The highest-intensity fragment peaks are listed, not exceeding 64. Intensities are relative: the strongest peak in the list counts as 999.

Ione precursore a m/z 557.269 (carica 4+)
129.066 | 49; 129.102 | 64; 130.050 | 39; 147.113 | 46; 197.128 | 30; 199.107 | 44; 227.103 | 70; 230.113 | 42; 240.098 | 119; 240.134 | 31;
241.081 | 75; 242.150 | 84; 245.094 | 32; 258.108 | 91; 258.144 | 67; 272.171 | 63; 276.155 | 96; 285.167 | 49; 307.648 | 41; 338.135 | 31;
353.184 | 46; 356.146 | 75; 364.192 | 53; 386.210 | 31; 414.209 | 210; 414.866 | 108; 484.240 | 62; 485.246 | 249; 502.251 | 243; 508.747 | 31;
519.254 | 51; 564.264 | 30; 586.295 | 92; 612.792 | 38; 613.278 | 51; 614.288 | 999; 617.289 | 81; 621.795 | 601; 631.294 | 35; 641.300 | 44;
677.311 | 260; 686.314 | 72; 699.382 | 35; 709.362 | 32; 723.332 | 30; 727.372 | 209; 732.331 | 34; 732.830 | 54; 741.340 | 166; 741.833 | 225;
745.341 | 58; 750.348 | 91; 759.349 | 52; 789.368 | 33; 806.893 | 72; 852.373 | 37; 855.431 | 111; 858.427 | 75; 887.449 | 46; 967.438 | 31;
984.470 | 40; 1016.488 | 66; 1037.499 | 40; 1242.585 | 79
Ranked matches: {"RQEAELQEPEEKQEPEEK": "very strong, 99%"}
Modifications: none
Theoretical neutral mass: 2225.0448 Da
Explained intensity: 86%
Protein: Testis-specific serine kinase substrate (TSKS, Q9UJT2)
Location: 238-255
Organism: Homo sapiens
Neutral mass: 2225.047 Da
Fragment assignments:
- b5+, 614.288
- y10++, 621.795
- y11-H2O++, 677.311
- b4+, 485.246
- y4+, 502.251
- y12-NH3++, 741.833
- b3+, 414.209
- b6+, 727.372
- y6-H2O+, 741.340
- int QE-H2O, 240.098
- b7+, 855.431
- y10+++, 414.866
- y2+, 276.155
- a5+, 586.295
- int QE, 258.108
- y12++, 750.348
- int LQ, 242.150
- y10+, 1242.585
- int EPE, 356.146
- y13++, 806.893
- y11++, 686.314
- int EP, 227.103
- y2-H2O+, 258.144
- y8+, 1016.488
- y1-H2O+, 129.102
- y4-H2O+, 484.240
- b6++, 364.192
- y6+, 759.349
- y5-H2O+, 613.278
- b2+, 285.167
- y1+, 147.113
- y7+, 887.449
- int EP-CO, 199.107
- int QE-CO, 230.113
- b5++, 307.648
- b8+, 984.470
- y10-H2O++, 612.792
- a6+, 699.382
- y5+, 631.294
- b6-H2O+, 709.362
- y8++, 508.747
- a3+, 386.210
- int EPE-H2O, 338.135
- b8-NH3+, 967.438
- y9-H2O++, 564.264

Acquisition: The sample comes from Homo sapiens. Proteolytic enzyme: trypsin. Fragmented by HCD.